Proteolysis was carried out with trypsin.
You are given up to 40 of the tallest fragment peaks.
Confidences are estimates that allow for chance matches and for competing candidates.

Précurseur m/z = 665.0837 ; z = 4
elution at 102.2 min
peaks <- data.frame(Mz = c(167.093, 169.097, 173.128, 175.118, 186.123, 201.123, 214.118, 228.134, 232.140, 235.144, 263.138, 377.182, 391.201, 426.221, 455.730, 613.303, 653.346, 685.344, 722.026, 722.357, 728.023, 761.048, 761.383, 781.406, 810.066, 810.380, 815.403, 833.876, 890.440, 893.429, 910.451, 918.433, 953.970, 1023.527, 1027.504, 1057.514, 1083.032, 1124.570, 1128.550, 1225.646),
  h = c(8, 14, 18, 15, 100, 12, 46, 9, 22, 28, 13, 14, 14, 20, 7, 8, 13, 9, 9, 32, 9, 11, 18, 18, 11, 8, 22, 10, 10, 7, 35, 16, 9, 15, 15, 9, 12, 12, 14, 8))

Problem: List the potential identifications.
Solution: NVYVQFSSHQELTTIEQNIH(cam)GR (fairly high)

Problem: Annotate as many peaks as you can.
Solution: a2 186.123 | b2 214.118 | y7 910.451 | internal VY-28 235.144 | y2 232.140 | y20^3 815.403 | y3 426.221 | y6 781.406 | y19^3 M+1 761.383 | y17^2 1027.504 | y8 1023.527 | y1 175.118 | b3 377.182 | y5 653.346 | internal VY 263.138 | y18-17^2 1083.032 | y9 1124.570 | y19^3 761.048 | y17^3 685.344 | y18^3 728.023 | y16^2 953.970 | internal VQ 228.134 | y7^2 455.730 | y7-17 893.429

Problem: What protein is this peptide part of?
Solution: Polypyrimidine tract-binding protein homolog 3 (At1g43190, Q6ICX4), residues 72 to 93 (shared; other genes: 4).

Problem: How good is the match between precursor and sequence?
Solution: Taking 665.0821 as the calculated m/z, the error equals +2.4 ppm.

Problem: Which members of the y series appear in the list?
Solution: y1, y2, y3, y5, y6, y7, y8, y9, y16, y17, y18, y19 and y20.